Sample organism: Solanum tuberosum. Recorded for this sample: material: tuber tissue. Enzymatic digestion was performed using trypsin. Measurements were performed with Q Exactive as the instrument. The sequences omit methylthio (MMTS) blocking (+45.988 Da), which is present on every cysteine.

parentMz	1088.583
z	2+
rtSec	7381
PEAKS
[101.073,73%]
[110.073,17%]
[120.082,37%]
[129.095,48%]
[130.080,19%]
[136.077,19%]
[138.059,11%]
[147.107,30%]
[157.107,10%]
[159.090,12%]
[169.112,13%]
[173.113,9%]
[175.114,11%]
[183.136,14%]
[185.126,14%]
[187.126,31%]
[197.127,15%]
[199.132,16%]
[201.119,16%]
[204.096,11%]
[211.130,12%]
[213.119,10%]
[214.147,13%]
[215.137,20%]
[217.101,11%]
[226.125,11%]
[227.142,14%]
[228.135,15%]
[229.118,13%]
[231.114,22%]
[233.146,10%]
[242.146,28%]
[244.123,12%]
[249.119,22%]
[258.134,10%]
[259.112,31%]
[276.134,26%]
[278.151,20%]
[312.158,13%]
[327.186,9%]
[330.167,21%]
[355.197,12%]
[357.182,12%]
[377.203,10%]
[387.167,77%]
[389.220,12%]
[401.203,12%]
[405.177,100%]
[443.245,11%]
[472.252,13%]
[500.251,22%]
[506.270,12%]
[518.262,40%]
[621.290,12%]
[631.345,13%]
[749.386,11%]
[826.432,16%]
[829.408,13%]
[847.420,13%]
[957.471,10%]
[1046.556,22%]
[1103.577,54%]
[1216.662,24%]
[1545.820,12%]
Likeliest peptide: EFQIIDTLIGPSLKDEVMK, 99%
Intensity explained: 46%; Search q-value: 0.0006; Measured neutral mass: 2175.151 Da
Assigned peaks: 120.082 = immonium F; 229.118 = internal-ID; 231.114 = internal-VM; 276.134 = internal-FQ; 278.151 = y2; 312.158 = internal-IDT-H2O; 330.167 = internal-IDT; 355.197 = internal-IGPS; 387.167 = b3-H2O; 389.220 = internal-FQI; 405.177 = b3; 500.251 = b4-H2O; 506.270 = y4; 518.262 = b4; 621.290 = y5; 631.345 = b5; 749.386 = y6; 829.408 = b7-H2O; 847.420 = b7; 1046.556 = y9; 1103.577 = y10; 1216.662 = y11; 1545.820 = y14